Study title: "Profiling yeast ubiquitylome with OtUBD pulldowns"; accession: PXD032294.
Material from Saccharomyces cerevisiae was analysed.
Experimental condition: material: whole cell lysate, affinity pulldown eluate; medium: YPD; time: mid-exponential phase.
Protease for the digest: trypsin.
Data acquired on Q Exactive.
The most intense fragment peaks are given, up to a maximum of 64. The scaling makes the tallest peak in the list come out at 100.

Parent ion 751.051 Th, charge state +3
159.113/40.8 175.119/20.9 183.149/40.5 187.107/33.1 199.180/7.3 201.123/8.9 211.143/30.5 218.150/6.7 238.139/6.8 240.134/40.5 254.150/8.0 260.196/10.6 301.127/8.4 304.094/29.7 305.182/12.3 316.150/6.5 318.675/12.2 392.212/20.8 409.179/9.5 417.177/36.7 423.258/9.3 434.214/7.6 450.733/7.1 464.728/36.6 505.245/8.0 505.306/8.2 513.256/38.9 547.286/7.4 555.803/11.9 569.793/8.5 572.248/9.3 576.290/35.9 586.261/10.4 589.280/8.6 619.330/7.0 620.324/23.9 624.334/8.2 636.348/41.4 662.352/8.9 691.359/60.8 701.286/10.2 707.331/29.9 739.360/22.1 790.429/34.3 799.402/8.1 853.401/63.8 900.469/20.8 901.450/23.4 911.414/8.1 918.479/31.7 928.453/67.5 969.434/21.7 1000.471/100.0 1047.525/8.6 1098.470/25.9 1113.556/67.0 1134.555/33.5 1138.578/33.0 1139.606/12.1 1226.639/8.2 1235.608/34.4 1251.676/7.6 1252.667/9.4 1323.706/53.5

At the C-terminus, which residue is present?
Lysine, written K.

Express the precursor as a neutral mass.
2250.131 Da, from (m/z − 1.00728) × 3.

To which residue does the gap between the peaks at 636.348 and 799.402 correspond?
The residue matching the gap of 163.054 is tyrosine (Y), residue mass 163.063.

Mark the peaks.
{"y2": 260.196, "y3": 423.258, "y5": 624.334, "y6": 739.360, "y7": 853.401, "y8": 1000.471, "y9": 1113.556, "y10": 1226.639, "y11": 1323.706, "y11²⁺": 662.352, "b6": 636.348, "b6²⁺": 318.675, "b7": 799.402, "b8": 928.453, "b8²⁺": 464.728, "b9²⁺": 513.256, "b10": 1138.578, "b10²⁺": 569.793, "b11": 1251.676, "b2-NH3": 211.143, "b6-NH3": 619.330, "b8-NH3": 911.414, "b12-NH3²⁺": 691.359, "int(HY)": 301.127, "int(DGVH)": 409.179}

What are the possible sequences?
KVDGVHYEPLLFNDNSYLK
How sure: 99%

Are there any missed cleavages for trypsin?
1, on the C-terminal side of K1.

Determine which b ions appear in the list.
b6, b7, b8, b9, b10 and b11.